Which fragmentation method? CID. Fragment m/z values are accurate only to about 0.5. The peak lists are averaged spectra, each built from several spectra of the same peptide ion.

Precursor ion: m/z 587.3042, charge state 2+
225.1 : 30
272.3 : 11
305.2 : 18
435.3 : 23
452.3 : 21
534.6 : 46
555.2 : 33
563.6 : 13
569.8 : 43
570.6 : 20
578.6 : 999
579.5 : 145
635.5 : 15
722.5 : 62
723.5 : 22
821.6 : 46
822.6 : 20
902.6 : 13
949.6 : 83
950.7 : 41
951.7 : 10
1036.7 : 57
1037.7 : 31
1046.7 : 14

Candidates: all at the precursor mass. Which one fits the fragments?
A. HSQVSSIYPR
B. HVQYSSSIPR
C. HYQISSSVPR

Option A: HSQVSSIYPR. Number of matched b and y ions: 10 for A, 3 for B and 3 for C.

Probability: 0.99
Assignments:
578.6: precursor-H2O^2
949.6: y8
1036.7: y9
821.6: y7
950.7: y8 isotope
1037.7: y9 isotope
225.1: b2
452.3: b4
822.6: y7 isotope
635.5: y5
902.6: b8
272.3: y2